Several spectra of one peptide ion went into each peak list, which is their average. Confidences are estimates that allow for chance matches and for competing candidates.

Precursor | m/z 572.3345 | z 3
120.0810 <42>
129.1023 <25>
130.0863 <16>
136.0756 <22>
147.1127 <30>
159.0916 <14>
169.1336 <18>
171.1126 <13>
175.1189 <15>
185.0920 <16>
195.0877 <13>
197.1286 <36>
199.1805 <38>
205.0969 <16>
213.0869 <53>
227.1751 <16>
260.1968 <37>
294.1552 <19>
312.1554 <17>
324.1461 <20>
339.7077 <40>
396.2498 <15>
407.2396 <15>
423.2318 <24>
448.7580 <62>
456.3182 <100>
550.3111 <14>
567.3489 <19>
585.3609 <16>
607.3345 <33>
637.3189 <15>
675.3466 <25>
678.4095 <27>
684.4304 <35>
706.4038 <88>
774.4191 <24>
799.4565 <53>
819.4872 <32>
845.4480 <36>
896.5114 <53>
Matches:
1. LLWHGVLPDVEPVIK (99%)
Chemical formula: C83H131N19O20; Share of listed intensity explained: 77%; Bond coverage: 11 of 14; Protein's organism: Escherichia coli; Order not fixed by the main ion series: W3-H4, P12-V13
Peak annotations: y1-18 at 129.1023; y1-17 at 130.0863; y1 at 147.1127; immonium W at 159.0916; int. PV-28 at 169.1336; int. PD-28 at 185.0920; int. HG at 195.0877; int. PV at 197.1286; a2 at 199.1805; int. PD at 213.0869; b2 at 227.1751; y2 at 260.1968; int. HGV at 294.1552; int. PDV at 312.1554; int. WH at 324.1461; int. HGVL at 407.2396; y8^2 at 448.7580; y4 at 456.3182; b4 at 550.3111; y5-18 at 567.3489; y5 at 585.3609; b5 at 607.3345; int. PDVEPV at 637.3189; a6 at 678.4095; y6 at 684.4304; b6 at 706.4038; y7 at 799.4565; b7 at 819.4872; y8 at 896.5114

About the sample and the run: Material from Escherichia coli was analysed. Peptide fragmentation: HCD.